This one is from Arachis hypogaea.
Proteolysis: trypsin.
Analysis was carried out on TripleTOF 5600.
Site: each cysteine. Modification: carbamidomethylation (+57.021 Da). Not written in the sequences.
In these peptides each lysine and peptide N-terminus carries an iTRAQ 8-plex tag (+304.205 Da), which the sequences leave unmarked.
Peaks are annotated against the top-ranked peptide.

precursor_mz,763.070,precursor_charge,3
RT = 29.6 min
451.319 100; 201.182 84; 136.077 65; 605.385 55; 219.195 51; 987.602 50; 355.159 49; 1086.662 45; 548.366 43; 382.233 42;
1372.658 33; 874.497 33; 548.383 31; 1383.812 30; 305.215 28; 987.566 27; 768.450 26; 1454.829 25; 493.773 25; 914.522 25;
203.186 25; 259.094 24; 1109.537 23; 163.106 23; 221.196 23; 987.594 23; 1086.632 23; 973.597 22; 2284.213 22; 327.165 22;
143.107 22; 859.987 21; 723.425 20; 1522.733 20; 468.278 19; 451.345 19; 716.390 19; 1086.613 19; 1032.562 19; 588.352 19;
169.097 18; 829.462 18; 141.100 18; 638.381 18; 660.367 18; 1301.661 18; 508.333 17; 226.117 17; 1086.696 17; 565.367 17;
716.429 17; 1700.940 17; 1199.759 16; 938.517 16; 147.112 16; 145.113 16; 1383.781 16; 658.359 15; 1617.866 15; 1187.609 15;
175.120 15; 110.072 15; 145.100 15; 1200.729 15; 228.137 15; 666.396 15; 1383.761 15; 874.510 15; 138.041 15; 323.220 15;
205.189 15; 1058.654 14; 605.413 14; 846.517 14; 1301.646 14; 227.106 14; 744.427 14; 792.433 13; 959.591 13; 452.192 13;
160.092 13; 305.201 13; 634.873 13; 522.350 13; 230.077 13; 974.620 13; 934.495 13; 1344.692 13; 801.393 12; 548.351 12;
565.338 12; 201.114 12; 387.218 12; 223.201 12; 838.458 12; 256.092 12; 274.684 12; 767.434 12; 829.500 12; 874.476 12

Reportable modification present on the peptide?
Nope.

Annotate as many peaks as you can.
451.319 -> y1 +K, 548.366 -> y2 +P, 274.684 -> y2 2+, 605.385 -> y3 +G, 768.450 -> y4 +Y, 493.773 -> y6 2+ +AF, 1344.692 -> y10, 588.352 -> b2 +PW, 716.390 -> b3 +Q, 829.500 -> b4 +L, 1301.646 -> b9, 1372.658 -> b10 +A, 136.077 -> immonium Y

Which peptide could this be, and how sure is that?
{"PWQLNEGDGAFYGPK": 0.99}

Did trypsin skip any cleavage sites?
None were missed.

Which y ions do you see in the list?
y1, y2, y3, y4, y6 and y10.

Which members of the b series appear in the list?
b2, b3, b4, b9 and b10.